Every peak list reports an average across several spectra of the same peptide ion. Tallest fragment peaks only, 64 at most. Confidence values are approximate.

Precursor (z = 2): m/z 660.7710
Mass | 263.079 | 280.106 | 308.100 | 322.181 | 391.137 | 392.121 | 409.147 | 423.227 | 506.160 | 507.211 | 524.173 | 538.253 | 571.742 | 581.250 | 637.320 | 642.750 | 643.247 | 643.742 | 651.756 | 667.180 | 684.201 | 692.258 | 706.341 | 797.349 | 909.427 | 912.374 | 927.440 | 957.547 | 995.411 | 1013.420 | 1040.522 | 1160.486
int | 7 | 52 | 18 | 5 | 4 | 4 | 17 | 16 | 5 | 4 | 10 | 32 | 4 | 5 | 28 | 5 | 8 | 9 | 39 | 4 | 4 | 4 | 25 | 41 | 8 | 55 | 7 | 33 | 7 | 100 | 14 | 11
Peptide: C[Carbamidomethyl]FTDC[Carbamidomethyl]VDTFR - 0.99
Calculated monoisotopic mass: 1319.5275 Da | Share of listed intensity explained: 77% | Bonds covered: 8 of 9 | Order taken from the database: F9-R10
Interpreted peaks: 280.11: a2 | 308.10: b2 | 322.18: y2 | 391.14: b3-H2O | 409.15: b3 | 423.23: y3 | 506.16: b4-H2O | 507.21: y8(2+) | 524.17: b4 | 538.25: y4 | 571.74: y9-H2O(2+) | 637.32: y5 | 651.76: precursor-H2O(2+) | 684.20: b5 | 797.35: y6 | 912.37: y7 | 995.41: y8-H2O | 1013.42: y8 | 1160.49: y9

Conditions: The specimen is from Zea mays. The fragmentation method was CID.